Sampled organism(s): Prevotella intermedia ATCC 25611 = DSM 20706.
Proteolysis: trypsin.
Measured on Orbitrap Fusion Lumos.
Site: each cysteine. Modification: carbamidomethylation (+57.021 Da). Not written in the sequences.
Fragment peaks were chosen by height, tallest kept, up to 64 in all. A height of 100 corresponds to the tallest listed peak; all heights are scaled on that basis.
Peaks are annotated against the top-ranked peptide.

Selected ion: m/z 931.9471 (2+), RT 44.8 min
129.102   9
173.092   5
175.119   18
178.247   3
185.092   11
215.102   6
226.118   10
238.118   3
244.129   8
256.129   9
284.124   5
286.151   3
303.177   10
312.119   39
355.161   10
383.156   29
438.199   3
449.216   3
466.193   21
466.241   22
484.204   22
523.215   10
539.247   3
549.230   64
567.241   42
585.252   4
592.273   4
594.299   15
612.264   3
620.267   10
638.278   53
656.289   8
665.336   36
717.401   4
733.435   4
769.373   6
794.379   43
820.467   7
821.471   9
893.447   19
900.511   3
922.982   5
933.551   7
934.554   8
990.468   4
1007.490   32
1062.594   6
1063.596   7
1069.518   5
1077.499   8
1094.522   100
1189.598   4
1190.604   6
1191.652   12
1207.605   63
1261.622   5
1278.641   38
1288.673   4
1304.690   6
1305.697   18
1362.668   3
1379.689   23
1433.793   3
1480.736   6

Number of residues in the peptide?
The peptide has 17 residues.

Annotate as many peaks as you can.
[(175.12, "y1 +R"), (303.18, "y2 +Q"), (466.24, "y3 +Y"), (594.30, "y4 +Q"), (665.34, "y5 +A"), (794.38, "y6 +E"), (893.45, "y7 +V"), (1007.49, "y8 +N"), (1094.52, "y9 +S"), (1207.61, "y10 +L"), (1278.64, "y11 +A"), (1379.69, "y12 +T"), (1480.74, "y13 +T"), (312.12, "b3 +(-17.03)-QEA"), (383.16, "b4 +A"), (484.20, "b5 +T"), (585.25, "b6 +T"), (656.29, "b7 +A"), (769.37, "b8 +L"), (1069.52, "b11 +SNV"), (286.15, "y2-NH3"), (449.22, "y3-NH3"), (990.47, "y8-NH3"), (1077.50, "y9-NH3"), (539.25, "y9-NH3++"), (1189.60, "y10-H2O"), (1261.62, "y11-NH3"), (1362.67, "y12-NH3"), (466.19, "b5-H2O"), (567.24, "b6-H2O"), (638.28, "b7-H2O"), (284.12, "a3"), (355.16, "a4"), (173.09, "internal-AT"), (226.12, "internal-AAT-H2O"), (244.13, "internal-AAT")]

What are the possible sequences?
1) (-17.03)-QEAATTALSNVEAQYQR (firm, 99%)
Likely co-fragmented peptide: VDVDKNQELSALFNIR [z=2] - b2 215.10, y6 733.44, y7 820.47, y8 933.55, y9 1062.59, y11 1304.69